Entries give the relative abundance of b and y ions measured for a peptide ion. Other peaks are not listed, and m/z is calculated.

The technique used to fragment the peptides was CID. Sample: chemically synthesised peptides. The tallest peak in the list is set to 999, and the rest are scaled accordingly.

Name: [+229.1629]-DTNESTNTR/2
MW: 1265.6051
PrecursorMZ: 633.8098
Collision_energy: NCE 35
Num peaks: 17
276.167 59 y(2)
345.197 552 b(1)
390.210 47 y(3)
411.191 24 y(7)^2+
446.245 118 b(2)
461.715 12 y(8)^2+
491.257 94 y(4)
560.288 294 b(3)
578.289 987 y(5)
689.330 999 b(4)
707.332 94 y(6)
776.362 294 b(5)
821.375 176 y(7)
877.410 235 b(6)
922.422 740 y(8)
991.453 341 b(7)
1092.501 294 b(8)

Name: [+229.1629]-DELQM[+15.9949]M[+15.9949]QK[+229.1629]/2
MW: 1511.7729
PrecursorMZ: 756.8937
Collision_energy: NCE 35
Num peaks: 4
345.197 333 b(1)
474.240 333 b(2)
587.324 333 b(3)
715.382 999 b(4)

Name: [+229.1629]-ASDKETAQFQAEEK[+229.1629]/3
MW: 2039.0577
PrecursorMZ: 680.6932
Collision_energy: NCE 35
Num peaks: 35
301.207 30 b(1)
353.203 10 y(4)^2+
376.276 420 y(1)
380.706 30 b(5)^2+
388.239 10 b(2)
417.232 40 y(5)^2+
431.229 40 b(6)^2+
466.748 80 b(7)^2+
490.766 120 y(6)^2+
503.266 30 b(3)
505.318 549 y(2)
530.777 240 b(8)^2+
554.795 130 y(7)^2+
590.314 100 y(8)^2+
604.311 350 b(9)^2+
631.361 140 b(4)
634.361 829 y(3)
640.838 100 y(9)^2+
668.341 529 b(10)^2+
703.859 320 b(11)^2+
705.398 999 y(4)
760.404 190 b(5)
768.381 440 b(12)^2+
769.407 90 y(11)^2+
826.920 10 y(12)^2+
832.902 190 b(13)^2+
833.457 559 y(5)
861.452 120 b(6)
870.436 20 y(13)^2+
932.489 220 b(7)
980.525 240 y(6)
1060.547 180 b(8)
1108.584 60 y(7)
1179.621 30 y(8)
1207.616 100 b(9)

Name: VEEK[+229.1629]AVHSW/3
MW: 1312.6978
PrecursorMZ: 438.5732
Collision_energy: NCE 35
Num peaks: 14
205.097 50 y(1)
229.118 250 b(2)
292.129 50 y(2)
300.150 10 y(5)^2+
358.161 260 b(3)
393.732 50 b(5)^2+
429.188 180 y(3)
478.779 260 y(6)^2+
511.795 80 b(7)^2+
528.257 100 y(4)
543.301 999 y(7)^2+
555.311 180 b(8)^2+
599.294 230 y(5)
607.822 430 y(8)^2+

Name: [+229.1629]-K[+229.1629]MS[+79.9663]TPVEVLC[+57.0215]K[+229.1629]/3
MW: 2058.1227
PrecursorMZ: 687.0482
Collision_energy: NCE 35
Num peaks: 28
268.657 10 y(2)^2+
294.218 50 b(1)^2+
325.199 30 y(3)^2+
359.738 100 b(2)^2+
374.733 20 y(4)^2+
376.276 250 y(1)
439.254 20 y(5)^2+
443.237 30 b(3)^2+
488.789 20 y(6)^2+
493.761 60 b(4)^2+
536.306 519 y(2)
537.315 190 y(7)^2+
587.428 60 b(1)
591.822 200 b(6)^2+
649.390 999 y(3)
656.343 769 b(7)^2+
671.338 50 y(9)^2+
705.877 280 b(8)^2+
718.469 30 b(2)
748.459 310 y(4)
762.419 240 b(9)^2+
842.434 20 b(10)^2+
877.501 220 y(5)
885.467 20 b(3)
976.570 30 y(6)
986.515 20 b(4)
1073.623 320 y(7)
1174.670 120 y(8)

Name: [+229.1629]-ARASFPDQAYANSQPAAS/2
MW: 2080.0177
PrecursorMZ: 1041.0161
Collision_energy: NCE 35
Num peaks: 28
345.177 100 y(4)
457.308 20 b(2)
528.346 10 b(3)
587.314 40 b(9)^2+
615.378 10 b(4)
668.846 60 b(10)^2+
704.365 40 b(11)^2+
745.348 40 y(8)
761.386 130 b(12)^2+
762.446 170 b(5)
804.902 100 b(13)^2+
868.931 999 b(14)^2+
890.916 60 y(17)^2+
908.411 50 y(9)
917.458 100 b(15)^2+
952.976 370 b(16)^2+
974.526 679 b(7)
979.448 70 y(10)
988.495 779 b(17)^2+
1102.584 50 b(8)
1107.506 40 y(11)
1173.621 110 b(9)
1319.586 50 y(13)
1336.685 100 b(10)
1407.722 60 b(11)
1521.765 80 b(12)
1608.797 20 b(13)
1736.855 190 b(14)

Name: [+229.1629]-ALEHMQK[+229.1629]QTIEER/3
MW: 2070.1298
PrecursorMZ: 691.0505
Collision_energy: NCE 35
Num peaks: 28
273.648 40 y(4)^2+
301.207 100 b(1)
304.162 450 y(2)
340.700 90 b(4)^2+
406.220 20 b(5)^2+
414.291 120 b(2)
433.204 80 y(3)
470.250 50 b(6)^2+
543.334 440 b(3)
546.288 40 y(4)
630.859 100 y(8)^2+
647.336 50 y(5)
648.879 30 b(7)^2+
680.393 160 b(4)
696.379 30 y(9)^2+
712.908 170 b(8)^2+
763.432 40 b(9)^2+
764.909 420 y(10)^2+
775.394 90 y(6)
811.433 210 b(5)
819.974 290 b(10)^2+
829.430 110 y(11)^2+
884.495 999 b(11)^2+
939.492 100 b(6)
949.016 569 b(12)^2+
1132.652 30 y(7)
1260.711 20 y(8)
1391.751 10 y(9)